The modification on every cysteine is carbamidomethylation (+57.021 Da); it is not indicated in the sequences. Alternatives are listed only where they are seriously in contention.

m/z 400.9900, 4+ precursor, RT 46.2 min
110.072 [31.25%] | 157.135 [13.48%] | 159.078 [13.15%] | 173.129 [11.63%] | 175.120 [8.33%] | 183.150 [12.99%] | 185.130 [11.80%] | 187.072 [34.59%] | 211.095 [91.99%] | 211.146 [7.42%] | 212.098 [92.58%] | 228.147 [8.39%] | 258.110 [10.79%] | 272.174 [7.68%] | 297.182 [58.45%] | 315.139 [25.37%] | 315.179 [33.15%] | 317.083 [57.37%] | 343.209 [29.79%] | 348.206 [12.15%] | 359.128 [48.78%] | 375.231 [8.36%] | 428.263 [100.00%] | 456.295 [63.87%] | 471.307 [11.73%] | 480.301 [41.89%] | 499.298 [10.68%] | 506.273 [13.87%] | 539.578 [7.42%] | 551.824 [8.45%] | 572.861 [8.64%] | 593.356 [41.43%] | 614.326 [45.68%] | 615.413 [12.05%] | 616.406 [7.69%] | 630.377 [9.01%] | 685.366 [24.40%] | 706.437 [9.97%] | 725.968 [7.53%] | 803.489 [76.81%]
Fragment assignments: 428.26 b4+; 803.49 y7+; 456.30 y4+; 297.18 y5++; 614.33 b6+; 593.36 y5+; 187.07 int AD; 315.18 b3+; 110.07 Imm-H; 343.21 y3+; 685.37 b7+; 157.14 int LA-CO; 159.08 int AS; 183.15 int LP-CO; 348.21 int PLH; 185.13 int LA; 471.31 a5+; 258.11 int ADA; 499.30 b5+; 706.44 y6+; 551.82 y10++; 228.15 b2+; 175.12 y1+; 272.17 y2+; 211.15 int LP
Match: RASLADALPLHIAPR, 0.99
Mods: none
Chemical formula: C71H121N23O19
Calculated monoisotopic mass: 1599.9209 Da
Share of listed intensity explained: 61%
Bonds covered: 13 of 14
Neutral mass: 1599.931 Da

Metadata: Sampled organism(s): Homo sapiens. Fragmentation technique: HCD.